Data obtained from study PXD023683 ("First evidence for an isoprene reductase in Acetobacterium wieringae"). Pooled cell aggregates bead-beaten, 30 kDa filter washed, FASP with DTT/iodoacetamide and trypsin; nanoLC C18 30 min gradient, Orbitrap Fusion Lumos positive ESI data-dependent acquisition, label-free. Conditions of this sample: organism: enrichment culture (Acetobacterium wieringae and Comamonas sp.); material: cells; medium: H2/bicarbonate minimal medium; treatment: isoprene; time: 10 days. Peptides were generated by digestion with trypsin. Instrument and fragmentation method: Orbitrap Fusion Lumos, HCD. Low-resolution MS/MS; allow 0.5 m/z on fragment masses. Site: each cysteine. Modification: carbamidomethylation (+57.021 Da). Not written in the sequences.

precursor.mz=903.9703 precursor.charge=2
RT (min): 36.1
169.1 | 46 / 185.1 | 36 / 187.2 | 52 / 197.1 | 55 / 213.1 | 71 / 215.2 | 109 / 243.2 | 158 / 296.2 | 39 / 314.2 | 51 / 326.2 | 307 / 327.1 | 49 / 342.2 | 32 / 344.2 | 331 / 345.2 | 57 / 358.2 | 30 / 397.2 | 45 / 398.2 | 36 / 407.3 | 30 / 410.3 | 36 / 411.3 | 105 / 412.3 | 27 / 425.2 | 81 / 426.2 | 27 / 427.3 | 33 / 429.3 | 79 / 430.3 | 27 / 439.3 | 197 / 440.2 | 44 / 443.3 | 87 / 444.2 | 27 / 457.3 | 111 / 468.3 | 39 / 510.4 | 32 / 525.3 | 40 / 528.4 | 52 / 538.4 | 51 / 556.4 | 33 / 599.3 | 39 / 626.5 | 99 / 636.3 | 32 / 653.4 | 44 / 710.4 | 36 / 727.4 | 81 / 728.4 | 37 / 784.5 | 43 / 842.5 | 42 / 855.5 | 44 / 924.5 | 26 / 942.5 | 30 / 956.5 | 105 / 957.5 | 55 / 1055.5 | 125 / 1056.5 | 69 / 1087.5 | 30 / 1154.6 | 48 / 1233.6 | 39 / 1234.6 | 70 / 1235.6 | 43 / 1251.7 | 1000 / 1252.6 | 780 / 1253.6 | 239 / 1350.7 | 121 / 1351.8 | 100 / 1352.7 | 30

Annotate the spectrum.
mz,ion
397.2,y3
468.3,y4
599.3,y5
727.4,y6
842.5,y7
956.5,y8
1055.5,y9
1154.6,y10
1251.7,y11
626.5,y11++
1350.7,y12
243.2,b2
344.2,b3
457.3,b4
556.4,b5
653.4,b6
710.4,y6-NH3
1233.6,y11-H2O
1234.6,y11-NH3
326.2,b3-H2O
439.3,b4-H2O
538.4,b5-H2O
215.2,a2
429.3,a4
728.4,y6 13C
957.5,y8 13C
1056.5,y9 13C
1235.6,y11-NH3 13C
1252.6,y11 13C
1351.8,y12 13C

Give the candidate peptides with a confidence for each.
LETIVPVVNDQMASYK
Certainty: confident

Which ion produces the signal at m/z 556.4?
m/z: 556.4 | Ion: b5 | Description: the first 5 residues (LETIV), charge 1+

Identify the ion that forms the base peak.
That peak, m/z 1251.7, is y11: the last 11 residues (PVVNDQMASYK), charge 1+.

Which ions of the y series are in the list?
y3, y4, y5, y6, y7, y8, y9, y10, y11 and y12.

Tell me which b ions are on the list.
b2, b3, b4, b5 and b6.